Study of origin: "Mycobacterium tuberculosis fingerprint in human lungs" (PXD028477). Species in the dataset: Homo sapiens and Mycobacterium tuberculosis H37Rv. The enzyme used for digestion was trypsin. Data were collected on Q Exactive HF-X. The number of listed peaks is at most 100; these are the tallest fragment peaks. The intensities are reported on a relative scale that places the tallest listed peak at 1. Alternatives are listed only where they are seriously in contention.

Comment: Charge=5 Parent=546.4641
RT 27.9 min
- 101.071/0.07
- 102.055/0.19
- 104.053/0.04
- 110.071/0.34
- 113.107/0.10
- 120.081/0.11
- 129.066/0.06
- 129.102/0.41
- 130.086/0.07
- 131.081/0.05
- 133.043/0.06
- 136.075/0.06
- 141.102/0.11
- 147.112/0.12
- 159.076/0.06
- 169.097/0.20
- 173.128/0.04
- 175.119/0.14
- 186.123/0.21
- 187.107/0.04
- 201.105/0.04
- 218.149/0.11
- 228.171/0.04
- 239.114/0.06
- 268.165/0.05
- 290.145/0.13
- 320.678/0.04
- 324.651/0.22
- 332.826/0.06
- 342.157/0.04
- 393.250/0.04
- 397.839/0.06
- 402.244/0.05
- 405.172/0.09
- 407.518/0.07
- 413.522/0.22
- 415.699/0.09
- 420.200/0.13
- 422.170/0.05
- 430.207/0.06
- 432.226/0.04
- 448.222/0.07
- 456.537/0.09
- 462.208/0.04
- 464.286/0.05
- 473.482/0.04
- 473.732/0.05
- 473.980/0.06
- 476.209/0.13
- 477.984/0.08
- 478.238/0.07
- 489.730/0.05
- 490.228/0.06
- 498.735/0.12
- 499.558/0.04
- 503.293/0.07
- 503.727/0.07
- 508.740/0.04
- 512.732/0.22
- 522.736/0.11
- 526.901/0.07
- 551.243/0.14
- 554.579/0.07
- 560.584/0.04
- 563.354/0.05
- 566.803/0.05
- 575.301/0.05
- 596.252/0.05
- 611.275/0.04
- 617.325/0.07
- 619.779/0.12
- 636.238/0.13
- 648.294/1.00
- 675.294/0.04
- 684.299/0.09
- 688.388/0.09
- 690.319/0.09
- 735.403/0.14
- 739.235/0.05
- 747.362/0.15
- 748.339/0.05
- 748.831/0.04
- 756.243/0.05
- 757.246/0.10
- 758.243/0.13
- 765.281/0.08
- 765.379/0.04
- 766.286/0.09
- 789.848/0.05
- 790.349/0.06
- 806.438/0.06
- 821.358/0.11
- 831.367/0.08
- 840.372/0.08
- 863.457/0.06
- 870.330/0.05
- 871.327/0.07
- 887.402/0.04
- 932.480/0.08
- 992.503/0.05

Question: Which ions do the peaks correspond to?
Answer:
- 101.071: imm Q
- 102.055: imm E
- 104.053: imm M
- 110.071: imm H
- 120.081: imm F
- 175.119: y1
- 239.114: b2
- 324.651: y5(2+)
- 342.157: b8(3+)
- 413.522: b10(3+)
- 420.200: y3
- 456.537: b11(3+)
- 503.727: b8-18(2+)
- 512.732: b8(2+)
- 551.243: y4
- 566.803: y9(2+)
- 617.325: y10(2+)
- 619.779: b10(2+)
- 648.294: y5
- 675.294: b11-18(2+)
- 684.299: b11(2+)
- 747.362: y6
- 748.339: b12(2+)
- 789.848: b13-18(2+)
- 790.349: b13-17(2+)
- 840.372: b14-18(2+)
- 887.402: b7
- 932.480: y7

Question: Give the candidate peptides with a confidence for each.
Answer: HTTERDFHVDEQTTVK(cam)VPMMNR
ID confidence: 0.90

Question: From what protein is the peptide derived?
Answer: Alpha-1-antiproteinase (SERPINA1, P34955, Bos taurus), residues 224 to 245.

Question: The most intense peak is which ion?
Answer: The ion y5 accounts for m/z 648.294: the last 5 residues (PMMNR), charge 1+.

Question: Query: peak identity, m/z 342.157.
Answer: Identity of m/z 342.157: b8(3+) - the first 8 residues (HTTERDFH), charge 3+.

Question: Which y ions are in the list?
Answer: y1, y3, y4, y5, y6, y7, y9 and y10.